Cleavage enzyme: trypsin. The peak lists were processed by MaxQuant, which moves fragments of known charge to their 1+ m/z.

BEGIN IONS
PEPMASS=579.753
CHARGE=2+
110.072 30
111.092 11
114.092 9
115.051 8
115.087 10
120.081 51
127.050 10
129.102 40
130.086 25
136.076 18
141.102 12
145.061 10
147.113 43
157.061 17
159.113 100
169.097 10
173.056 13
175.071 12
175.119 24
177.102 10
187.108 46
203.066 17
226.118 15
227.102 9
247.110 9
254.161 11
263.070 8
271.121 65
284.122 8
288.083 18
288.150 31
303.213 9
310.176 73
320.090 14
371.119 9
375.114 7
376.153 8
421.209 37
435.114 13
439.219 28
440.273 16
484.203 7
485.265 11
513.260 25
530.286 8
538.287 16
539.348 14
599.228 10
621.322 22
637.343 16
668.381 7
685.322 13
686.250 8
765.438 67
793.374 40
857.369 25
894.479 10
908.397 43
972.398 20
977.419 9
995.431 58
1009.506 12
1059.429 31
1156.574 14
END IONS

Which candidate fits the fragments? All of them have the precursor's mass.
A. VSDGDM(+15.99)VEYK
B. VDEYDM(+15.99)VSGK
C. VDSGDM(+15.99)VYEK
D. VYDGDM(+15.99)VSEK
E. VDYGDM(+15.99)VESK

The peptide is VSDGDM(+15.99)VEYK (A). The b and y ions that match come to 9 for A, 2 for B, 6 for C, 2 for D and 2 for E.

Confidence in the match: firm, 99%
Fragment ions:
147.11: y_1
310.18: y_2
439.22: y_3
538.29: y_4
685.32: y_5
857.37: y_7
972.40: y_8
1059.43: y_9
187.11: b_2
129.10: y_1-H2O
130.09: y_1-NH3
421.21: y_3-H2O
621.32: y_5-CH4SO
793.37: y_7-CH4SO
908.40: y_8-CH4SO
995.43: y_9-CH4SO
169.10: b_2-H2O
284.12: b_3-H2O
159.11: a_2
288.08: internal-DGD
320.09: internal-GDM(+15.99)
375.11: internal-SDGD
376.15: internal-M(+15.99)VE
136.08: Imm-Y